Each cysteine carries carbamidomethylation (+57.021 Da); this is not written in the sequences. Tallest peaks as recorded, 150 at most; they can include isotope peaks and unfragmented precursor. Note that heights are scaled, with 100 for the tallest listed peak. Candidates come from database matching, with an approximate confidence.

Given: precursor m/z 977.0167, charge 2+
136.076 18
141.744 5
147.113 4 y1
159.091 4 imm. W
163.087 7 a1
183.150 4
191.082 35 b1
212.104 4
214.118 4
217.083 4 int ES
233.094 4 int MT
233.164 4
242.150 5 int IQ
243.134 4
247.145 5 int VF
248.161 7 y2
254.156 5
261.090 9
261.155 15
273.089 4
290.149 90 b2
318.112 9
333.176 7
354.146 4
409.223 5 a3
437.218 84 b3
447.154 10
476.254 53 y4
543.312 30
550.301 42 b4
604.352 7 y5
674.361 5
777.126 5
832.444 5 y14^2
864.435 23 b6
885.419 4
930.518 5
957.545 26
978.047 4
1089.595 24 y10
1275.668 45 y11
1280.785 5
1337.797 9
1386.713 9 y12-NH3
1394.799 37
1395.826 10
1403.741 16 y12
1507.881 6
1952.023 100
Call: [+43.0058]-FVFIQWIGESVKPMTK (0.90)
Mods: carbamylation on the N-terminus
Molecular formula: C93H141N21O23S
Calculated mass: 1952.0230 Da
Share of listed intensity explained: 58%
Backbone bonds with an ion: 10 of 15
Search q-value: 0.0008
Taxon: Nematostella vectensis

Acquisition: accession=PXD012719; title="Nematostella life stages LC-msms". This sample is of Nematostella vectensis origin. Enzymatic digestion was performed using trypsin. Recorded on Q Exactive. The peak lists were processed by MaxQuant, which moves fragments of known charge to their 1+ m/z.